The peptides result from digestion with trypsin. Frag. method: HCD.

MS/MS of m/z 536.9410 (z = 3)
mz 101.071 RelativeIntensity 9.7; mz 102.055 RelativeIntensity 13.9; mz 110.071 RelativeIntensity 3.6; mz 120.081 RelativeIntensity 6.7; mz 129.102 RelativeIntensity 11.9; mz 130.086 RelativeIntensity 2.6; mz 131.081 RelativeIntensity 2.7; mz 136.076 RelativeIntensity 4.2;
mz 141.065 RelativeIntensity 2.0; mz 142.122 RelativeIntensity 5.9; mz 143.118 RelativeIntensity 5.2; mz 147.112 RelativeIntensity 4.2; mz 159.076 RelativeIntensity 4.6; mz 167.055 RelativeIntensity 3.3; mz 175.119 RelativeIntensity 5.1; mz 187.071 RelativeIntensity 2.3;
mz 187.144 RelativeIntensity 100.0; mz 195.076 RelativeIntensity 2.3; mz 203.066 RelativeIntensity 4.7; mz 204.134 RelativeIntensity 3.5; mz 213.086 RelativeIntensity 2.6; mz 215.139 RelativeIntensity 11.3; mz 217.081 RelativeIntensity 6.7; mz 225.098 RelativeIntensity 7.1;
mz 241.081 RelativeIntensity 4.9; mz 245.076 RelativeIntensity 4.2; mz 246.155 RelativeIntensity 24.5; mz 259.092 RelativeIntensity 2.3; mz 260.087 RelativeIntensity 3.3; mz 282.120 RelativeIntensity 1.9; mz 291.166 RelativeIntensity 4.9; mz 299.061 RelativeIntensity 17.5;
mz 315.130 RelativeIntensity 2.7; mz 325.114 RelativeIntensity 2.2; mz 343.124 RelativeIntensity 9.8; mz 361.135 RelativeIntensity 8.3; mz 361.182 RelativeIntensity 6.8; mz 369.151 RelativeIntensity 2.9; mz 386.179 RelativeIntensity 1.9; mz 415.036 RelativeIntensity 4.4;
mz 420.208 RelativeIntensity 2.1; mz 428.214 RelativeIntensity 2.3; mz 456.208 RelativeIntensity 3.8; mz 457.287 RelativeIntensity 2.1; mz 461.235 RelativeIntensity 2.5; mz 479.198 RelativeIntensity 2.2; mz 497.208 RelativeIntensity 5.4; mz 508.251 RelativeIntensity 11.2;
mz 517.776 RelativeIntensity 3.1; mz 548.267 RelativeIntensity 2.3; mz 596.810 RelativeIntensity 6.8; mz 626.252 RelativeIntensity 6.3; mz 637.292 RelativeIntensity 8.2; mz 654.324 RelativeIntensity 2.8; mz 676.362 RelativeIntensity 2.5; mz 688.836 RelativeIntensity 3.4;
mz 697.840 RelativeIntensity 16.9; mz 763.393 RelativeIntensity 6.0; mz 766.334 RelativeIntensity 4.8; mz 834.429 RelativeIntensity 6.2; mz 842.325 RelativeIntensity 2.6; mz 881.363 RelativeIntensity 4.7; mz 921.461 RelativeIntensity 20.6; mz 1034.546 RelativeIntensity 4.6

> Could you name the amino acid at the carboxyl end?
K (lysine).

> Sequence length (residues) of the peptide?
It has 16 residues.

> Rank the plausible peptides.
TISDGTISASKQESGK (confidence 99%)

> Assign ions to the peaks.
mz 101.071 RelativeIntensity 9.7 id imm Q; mz 102.055 RelativeIntensity 13.9 id imm E; mz 110.071 RelativeIntensity 3.6 id none; mz 120.081 RelativeIntensity 6.7 id none; mz 129.102 RelativeIntensity 11.9 id y1-H2O+; mz 130.086 RelativeIntensity 2.6 id y1-NH3+; mz 131.081 RelativeIntensity 2.7 id internal GT-CO; mz 136.076 RelativeIntensity 4.2 id none;
mz 141.065 RelativeIntensity 2.0 id internal GT-H2O; mz 142.122 RelativeIntensity 5.9 id none; mz 143.118 RelativeIntensity 5.2 id none; mz 147.112 RelativeIntensity 4.2 id y1+; mz 159.076 RelativeIntensity 4.6 id internal GT; mz 167.055 RelativeIntensity 3.3 id none; mz 175.119 RelativeIntensity 5.1 id none; mz 187.071 RelativeIntensity 2.3 id none;
mz 187.144 RelativeIntensity 100.0 id a2+; mz 195.076 RelativeIntensity 2.3 id none; mz 203.066 RelativeIntensity 4.7 id internal SD; mz 204.134 RelativeIntensity 3.5 id y2+; mz 213.086 RelativeIntensity 2.6 id none; mz 215.139 RelativeIntensity 11.3 id b2+; mz 217.081 RelativeIntensity 6.7 id internal ES; mz 225.098 RelativeIntensity 7.1 id none;
mz 241.081 RelativeIntensity 4.9 id none; mz 245.076 RelativeIntensity 4.2 id none; mz 246.155 RelativeIntensity 24.5 id none; mz 259.092 RelativeIntensity 2.3 id none; mz 260.087 RelativeIntensity 3.3 id internal SDG; mz 282.120 RelativeIntensity 1.9 id none; mz 291.166 RelativeIntensity 4.9 id y3+; mz 299.061 RelativeIntensity 17.5 id none;
mz 315.130 RelativeIntensity 2.7 id none; mz 325.114 RelativeIntensity 2.2 id none; mz 343.124 RelativeIntensity 9.8 id none; mz 361.135 RelativeIntensity 8.3 id internal SDGT; mz 361.182 RelativeIntensity 6.8 id none; mz 369.151 RelativeIntensity 2.9 id none; mz 386.179 RelativeIntensity 1.9 id none; mz 415.036 RelativeIntensity 4.4 id none;
mz 420.208 RelativeIntensity 2.1 id y4+; mz 428.214 RelativeIntensity 2.3 id none; mz 456.208 RelativeIntensity 3.8 id b5-H2O+; mz 457.287 RelativeIntensity 2.1 id none; mz 461.235 RelativeIntensity 2.5 id y9++; mz 479.198 RelativeIntensity 2.2 id none; mz 497.208 RelativeIntensity 5.4 id none; mz 508.251 RelativeIntensity 11.2 id none;
mz 517.776 RelativeIntensity 3.1 id y10++; mz 548.267 RelativeIntensity 2.3 id y5+; mz 596.810 RelativeIntensity 6.8 id y12++; mz 626.252 RelativeIntensity 6.3 id none; mz 637.292 RelativeIntensity 8.2 id none; mz 654.324 RelativeIntensity 2.8 id y13++; mz 676.362 RelativeIntensity 2.5 id y6+; mz 688.836 RelativeIntensity 3.4 id y14-H2O++;
mz 697.840 RelativeIntensity 16.9 id y14++; mz 763.393 RelativeIntensity 6.0 id y7+; mz 766.334 RelativeIntensity 4.8 id none; mz 834.429 RelativeIntensity 6.2 id y8+; mz 842.325 RelativeIntensity 2.6 id none; mz 881.363 RelativeIntensity 4.7 id none; mz 921.461 RelativeIntensity 20.6 id y9+; mz 1034.546 RelativeIntensity 4.6 id y10+

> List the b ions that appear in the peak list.
b2.

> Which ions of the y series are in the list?
y1, y2, y3, y4, y5, y6, y7, y8, y9, y10, y12, y13 and y14.